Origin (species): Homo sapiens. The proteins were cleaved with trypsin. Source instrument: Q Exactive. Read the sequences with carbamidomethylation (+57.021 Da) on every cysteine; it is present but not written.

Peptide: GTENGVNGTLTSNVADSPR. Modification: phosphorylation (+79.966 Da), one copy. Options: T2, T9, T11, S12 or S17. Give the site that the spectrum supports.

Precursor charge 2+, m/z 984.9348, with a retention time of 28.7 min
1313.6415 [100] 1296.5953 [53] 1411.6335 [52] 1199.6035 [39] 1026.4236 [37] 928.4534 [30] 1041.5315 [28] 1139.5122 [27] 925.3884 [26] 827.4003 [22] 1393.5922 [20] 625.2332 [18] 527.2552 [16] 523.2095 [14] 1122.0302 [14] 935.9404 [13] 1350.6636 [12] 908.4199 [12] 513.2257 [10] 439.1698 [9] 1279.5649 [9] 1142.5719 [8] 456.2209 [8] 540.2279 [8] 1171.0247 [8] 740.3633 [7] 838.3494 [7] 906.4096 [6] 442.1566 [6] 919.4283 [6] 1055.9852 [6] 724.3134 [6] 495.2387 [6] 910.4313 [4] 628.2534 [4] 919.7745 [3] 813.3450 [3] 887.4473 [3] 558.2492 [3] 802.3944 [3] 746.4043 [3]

The site turns out to be S17: GTENGVNGTLTSNVADS(+79.97)PR. Ion evidence (y3 at 439.1698, y5 at 625.2332 and y7 at 838.3494) fits S17, not S12. ion(s): y3 at 439.1698, y5 at 625.2332 and y8 at 925.3884 | fits: S17 | does not fit: T11. S17, not T9, is consistent with y8 at 925.3884, y9 at 1026.4236 and y10 at 1139.5122.

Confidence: near certain
Matched peaks: y3 = 439.1698; y5 = 625.2332; y6 = 724.3134; y7 = 838.3494; y8 = 925.3884; y9 = 1026.4236; y10 = 1139.5122; y13 = 1411.6335; b6 = 558.2492; y4-H3PO4 = 456.2209; y5-H3PO4 = 527.2552; y7-H3PO4 = 740.3633; y8-H3PO4 = 827.4003; y9-H3PO4 = 928.4534; y10-H3PO4 = 1041.5315; y11-H3PO4 = 1142.5719; y12-H3PO4 = 1199.6035; y12-H2O = 1279.5649; y13-H3PO4 = 1313.6415; y13-H2O = 1393.5922; b5-NH3 = 442.1566; b9-NH3 = 813.3450; parent-H3PO4(2+) = 935.9404